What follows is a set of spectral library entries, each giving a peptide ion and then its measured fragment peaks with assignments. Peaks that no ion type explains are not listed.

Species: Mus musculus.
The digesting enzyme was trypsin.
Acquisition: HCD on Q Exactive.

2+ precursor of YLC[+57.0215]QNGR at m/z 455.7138
<pre>
133.043	5 immonium C(cam)
136.076	66 immonium Y
249.160	47 a2
277.156	7 b2
317.641	6 y5^2+
346.185	7 y3
474.240	17 y4
617.244	6 y5-NH3
634.272	100 y5
747.354	24 y6
</pre>
Assignment confidence: high, 99%

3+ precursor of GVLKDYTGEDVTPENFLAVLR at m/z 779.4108
<pre>
136.076	7 immonium Y
157.096	7 b2
175.119	11 y1
187.071	5 GE internal
199.107	12 TP internal
201.123	14 VT internal
227.102	14 PE internal
288.204	8 y2
302.099	5 GED internal
341.144	8 PEN internal
458.308	12 y4
513.304	5 b5
529.802	5 y9^2+
571.392	15 y5
718.467	10 y6
760.397	6 b7-NH3
777.420	9 b7
832.502	21 y7
961.556	13 y8
963.480	4 b9
1058.599	100 y9
1078.509	24 b10
1159.649	14 y10
1177.582	5 b11
1178.584	6 b11 isotope
1278.628	7 b12
</pre>
Assignment confidence: high, 99%